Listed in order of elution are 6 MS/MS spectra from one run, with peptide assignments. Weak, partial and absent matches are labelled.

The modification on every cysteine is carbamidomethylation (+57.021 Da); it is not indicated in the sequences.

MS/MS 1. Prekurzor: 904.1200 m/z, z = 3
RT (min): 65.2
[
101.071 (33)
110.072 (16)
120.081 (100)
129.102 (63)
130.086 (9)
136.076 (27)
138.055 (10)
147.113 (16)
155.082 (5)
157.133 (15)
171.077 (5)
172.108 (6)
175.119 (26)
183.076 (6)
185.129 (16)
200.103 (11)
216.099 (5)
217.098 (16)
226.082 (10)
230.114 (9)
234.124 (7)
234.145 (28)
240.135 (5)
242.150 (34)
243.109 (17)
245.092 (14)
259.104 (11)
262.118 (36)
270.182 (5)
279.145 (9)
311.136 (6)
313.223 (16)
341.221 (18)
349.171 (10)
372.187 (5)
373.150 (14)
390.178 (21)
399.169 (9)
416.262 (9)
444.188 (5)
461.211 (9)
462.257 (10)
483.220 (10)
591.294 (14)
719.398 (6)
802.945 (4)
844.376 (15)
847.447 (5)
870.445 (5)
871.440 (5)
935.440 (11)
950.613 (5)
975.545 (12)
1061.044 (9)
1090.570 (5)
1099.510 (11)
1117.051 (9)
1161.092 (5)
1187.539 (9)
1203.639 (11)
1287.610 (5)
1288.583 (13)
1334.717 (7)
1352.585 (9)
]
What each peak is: y1 = 147.113; y2 = 234.145; y3 = 349.171; y4 = 462.257; y5 = 591.294; y6 = 719.398; y7 = 847.447; y8 = 975.545; y9 = 1090.570; y10 = 1203.639; y11 = 1334.717; y19^2+ = 1061.044; b2 = 262.118; b3 = 390.178; b4 = 461.211; y1-H2O = 129.102; y1-NH3 = 130.086; b2-NH3 = 245.092; b3-NH3 = 373.150; b4-NH3 = 444.188; a2 = 234.124; int SGN = 259.104; int DKQ = 372.187; Imm-Q = 101.071; Imm-F = 120.081
Ranked matches:
1. FNQAQSGNIQSTVMLDKQKELDSK at M+1, probability 50%
2. FNQAQ(+0.98)SGNIQSTVMLDKQKELDSK, probability 30%
3. FNQAQSGN(+0.98)IQSTVMLDKQKELDSK, probability 5%
Taxon: Homo sapiens

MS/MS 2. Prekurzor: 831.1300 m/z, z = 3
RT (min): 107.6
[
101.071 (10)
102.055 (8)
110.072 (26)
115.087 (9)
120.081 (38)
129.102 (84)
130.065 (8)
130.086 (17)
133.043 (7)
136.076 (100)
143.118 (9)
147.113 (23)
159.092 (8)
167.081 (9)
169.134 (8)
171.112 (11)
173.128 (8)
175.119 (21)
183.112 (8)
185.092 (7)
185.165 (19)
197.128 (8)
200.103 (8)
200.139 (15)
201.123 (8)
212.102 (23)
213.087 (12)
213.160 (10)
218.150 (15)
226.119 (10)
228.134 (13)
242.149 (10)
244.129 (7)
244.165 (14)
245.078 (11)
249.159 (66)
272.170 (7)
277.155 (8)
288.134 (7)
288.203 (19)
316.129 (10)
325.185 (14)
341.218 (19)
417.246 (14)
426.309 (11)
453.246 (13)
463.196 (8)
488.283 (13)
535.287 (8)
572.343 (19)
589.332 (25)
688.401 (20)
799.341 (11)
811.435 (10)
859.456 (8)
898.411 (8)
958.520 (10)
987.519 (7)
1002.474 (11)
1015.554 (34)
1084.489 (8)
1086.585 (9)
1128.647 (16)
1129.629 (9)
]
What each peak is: y1 = 147.113; y2 = 218.150; y4 = 417.246; y5 = 488.283; y6 = 589.332; y7 = 688.401; y11 = 1015.554; y12 = 1128.647; b2 = 277.155; b6 = 811.435; y1-H2O = 129.102; y1-NH3 = 130.086; y2-H2O = 200.139; y2-NH3 = 201.123; a2 = 249.159; int TAA-H2O = 226.119; int IGG = 228.134; int TAA = 244.129; int PNL = 325.185; int LQV = 341.218; int PNLQ = 453.246; int KDKY = 535.287; Imm-Q = 101.071; Imm-Y = 136.076
Ranked matches:
1. YIKDKYPNLQVIGGNVVTAAQAK at M+1, probability 90%
Bond coverage: 10 of 22 | Taxon: Homo sapiens

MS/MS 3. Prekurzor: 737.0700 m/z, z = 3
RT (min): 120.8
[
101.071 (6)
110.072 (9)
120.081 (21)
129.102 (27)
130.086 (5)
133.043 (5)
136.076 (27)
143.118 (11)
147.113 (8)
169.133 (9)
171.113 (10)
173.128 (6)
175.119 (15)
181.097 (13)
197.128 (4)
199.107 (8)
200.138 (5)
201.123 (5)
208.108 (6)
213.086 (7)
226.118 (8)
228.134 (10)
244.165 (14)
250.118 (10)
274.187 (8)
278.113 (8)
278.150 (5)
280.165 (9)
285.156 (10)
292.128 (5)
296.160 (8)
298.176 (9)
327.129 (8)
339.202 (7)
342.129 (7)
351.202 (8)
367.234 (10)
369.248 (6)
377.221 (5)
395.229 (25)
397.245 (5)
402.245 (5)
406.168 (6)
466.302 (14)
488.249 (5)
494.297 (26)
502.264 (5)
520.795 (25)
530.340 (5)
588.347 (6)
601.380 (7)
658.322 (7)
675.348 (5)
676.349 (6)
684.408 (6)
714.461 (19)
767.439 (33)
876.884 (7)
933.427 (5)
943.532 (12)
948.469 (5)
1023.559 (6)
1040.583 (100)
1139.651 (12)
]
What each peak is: y1 = 175.119; y3 = 402.245; y4 = 530.340; y5 = 601.380; y6 = 714.461; y9 = 943.532; y10 = 1040.583; y10^2+ = 520.795; y11 = 1139.651; y15^2+ = 767.439; y10-NH3 = 1023.559; b6-H2O = 658.322; a2 = 129.102; int GI-CO = 143.118; int VP-CO = 169.133; int GI = 171.113; int TV-CO = 173.128; int PT-H2O = 181.097; int VP = 197.128; int PT = 199.107; int AK = 200.138; int TV = 201.123; int QP = 226.118; int VQ = 228.134; int PPT-H2O = 278.150; int PTV-H2O = 280.165; int YQ = 292.128; int PPT = 296.160; int PTV = 298.176; int PGGD = 327.129; int PPTV = 395.229; int PTVV = 397.245; int PPTVV = 494.297; Imm-Q = 101.071; Imm-Y = 136.076
Ranked matches:
1. VGIN(+0.98)YQPPTVVPGGDLAKVQR, probability 40%
2. VGINYQ(+0.98)PPTVVPGGDLAKVQR, probability 35%
3. VGINYQPPTVVPGGDLAKVQR at M+1, probability 15%

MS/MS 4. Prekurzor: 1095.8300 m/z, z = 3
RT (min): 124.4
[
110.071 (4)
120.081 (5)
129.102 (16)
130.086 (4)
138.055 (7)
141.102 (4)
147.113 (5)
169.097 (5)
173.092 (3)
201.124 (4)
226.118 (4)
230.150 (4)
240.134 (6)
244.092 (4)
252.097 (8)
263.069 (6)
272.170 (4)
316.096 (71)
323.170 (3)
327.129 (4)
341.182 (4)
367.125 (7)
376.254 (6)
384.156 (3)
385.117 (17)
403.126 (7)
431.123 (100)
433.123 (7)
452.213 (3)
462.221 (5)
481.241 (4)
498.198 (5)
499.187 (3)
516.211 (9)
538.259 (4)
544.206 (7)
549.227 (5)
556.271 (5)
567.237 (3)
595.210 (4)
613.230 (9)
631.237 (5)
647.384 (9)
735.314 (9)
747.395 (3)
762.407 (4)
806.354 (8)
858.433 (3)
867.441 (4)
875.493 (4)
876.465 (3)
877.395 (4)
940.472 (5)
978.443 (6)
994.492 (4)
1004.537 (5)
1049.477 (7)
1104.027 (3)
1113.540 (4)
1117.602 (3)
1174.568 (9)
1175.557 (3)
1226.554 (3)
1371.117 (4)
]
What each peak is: y1 = 147.113; y3 = 376.254; y5 = 647.384; y6 = 762.407; y7 = 875.493; y8 = 1004.537; y9 = 1117.602; y12^2+ = 747.395; y18^2+ = 1113.540; y23^2+ = 1371.117; y1-H2O = 129.102; y1-NH3 = 130.086; y14-H2O^2+ = 867.441; y20-NH3^2+ = 1226.554; Imm-F = 120.081
Ranked matches:
1. QGMDLSANQDEETDQ(+0.98)ETFQLEIDRDTKK, probability 30%
2. QGMDLSAN(+0.98)QDEETDQETFQLEIDRDTKK, probability 30%
3. QGMDLSANQ(+0.98)DEETDQETFQLEIDRDTKK, probability 25%
Taxon: Homo sapiens

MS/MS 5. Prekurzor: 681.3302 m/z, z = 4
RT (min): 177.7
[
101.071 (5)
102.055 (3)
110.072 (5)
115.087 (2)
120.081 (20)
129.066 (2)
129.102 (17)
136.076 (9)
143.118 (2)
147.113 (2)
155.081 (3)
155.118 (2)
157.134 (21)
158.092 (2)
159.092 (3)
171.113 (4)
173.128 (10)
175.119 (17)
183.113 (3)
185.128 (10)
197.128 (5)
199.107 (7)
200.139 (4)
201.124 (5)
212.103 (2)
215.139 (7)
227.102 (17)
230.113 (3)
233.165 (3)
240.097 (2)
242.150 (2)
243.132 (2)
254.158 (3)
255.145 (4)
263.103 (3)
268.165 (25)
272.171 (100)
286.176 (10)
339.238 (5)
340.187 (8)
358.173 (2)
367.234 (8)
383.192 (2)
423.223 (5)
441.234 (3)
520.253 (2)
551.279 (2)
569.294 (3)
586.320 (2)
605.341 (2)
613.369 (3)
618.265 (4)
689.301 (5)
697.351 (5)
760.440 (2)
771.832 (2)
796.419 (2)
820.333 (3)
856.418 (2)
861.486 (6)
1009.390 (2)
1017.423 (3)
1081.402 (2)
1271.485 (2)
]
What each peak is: y1 = 175.119; y2 = 272.171; y5 = 618.265; y6 = 689.301; y13^2+ = 771.832; b2 = 185.128; b3 = 286.176; y1-NH3 = 158.092; y2-NH3 = 255.145; y9-CH4SO = 1017.423; b3-H2O = 268.165; b4-H2O = 367.234; a2 = 157.134; int TV-CO = 173.128; int TV-H2O = 183.113; int VP = 197.128; int PE-CO = 199.107; int AK = 200.139; int TV = 201.124; int TQ-H2O = 212.103; int LT = 215.139; int PE = 227.102; int TQ = 230.113; int EL = 243.132; int FD = 263.103; int PEL = 340.187; int TQQ = 358.173; int PELT = 441.234; int PELTQ = 569.294; int PELTQQ = 697.351; Imm-Q = 101.071; Imm-E = 102.055; Imm-F = 120.081
Ranked matches:
1. ALTVPELTQQVFDAKNM(+15.99)MAACDPR, probability 75%
2. ALTVPELTQQVFDAKNMM(+15.99)AACDPR, probability 15%
Taxon: Homo sapiens

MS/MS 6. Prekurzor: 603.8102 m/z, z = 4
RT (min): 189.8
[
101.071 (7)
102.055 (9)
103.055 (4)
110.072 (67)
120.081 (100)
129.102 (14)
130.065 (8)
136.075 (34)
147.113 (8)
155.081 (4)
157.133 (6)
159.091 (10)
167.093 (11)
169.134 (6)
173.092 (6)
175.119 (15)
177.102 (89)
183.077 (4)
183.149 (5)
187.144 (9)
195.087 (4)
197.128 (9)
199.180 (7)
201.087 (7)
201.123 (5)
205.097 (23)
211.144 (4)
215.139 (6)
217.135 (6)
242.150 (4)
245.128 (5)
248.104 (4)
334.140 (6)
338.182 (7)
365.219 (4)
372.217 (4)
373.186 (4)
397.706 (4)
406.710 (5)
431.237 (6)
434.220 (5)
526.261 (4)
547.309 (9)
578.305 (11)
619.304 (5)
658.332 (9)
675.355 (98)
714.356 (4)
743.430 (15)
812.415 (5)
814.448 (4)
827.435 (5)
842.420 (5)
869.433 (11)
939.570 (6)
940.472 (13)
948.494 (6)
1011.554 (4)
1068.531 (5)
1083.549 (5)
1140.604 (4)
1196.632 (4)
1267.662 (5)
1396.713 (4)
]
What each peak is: y1 = 175.119; y3 = 431.237; y4 = 578.305; y5 = 675.355; y5^2+ = 338.182; y6 = 812.415; y6^2+ = 406.710; y7 = 869.433; y8 = 940.472; y9 = 1068.531; b2 = 205.097; b3 = 334.140; y5-NH3 = 658.332; y9-NH3^2+ = 526.261; a2 = 177.102; int GH-CO = 167.093; int EA-CO = 173.092; int EA-H2O = 183.077; int GH = 195.087; int EA = 201.087; int PF-CO = 217.135; int LQ = 242.150; int PF = 245.128; int PFQ = 373.186; Imm-Q = 101.071; Imm-E = 102.055; Imm-H = 110.072; Imm-F = 120.081; Imm-W = 159.091
Ranked matches:
1. GFEALIEREWLQAGHPFQQR, probability 99%
Bond coverage: 10 of 19 | Taxon: Homo sapiens

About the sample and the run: The analysed material came from Homo sapiens. The sample: material: primary fibroblasts; treatment: untreated control; extract: cytoplasmic fraction; method: LC-MS/MS data-dependent, Q Exactive, label-free. Proteolytic enzyme: trypsin. For these spectra the fragmentation method was HCD.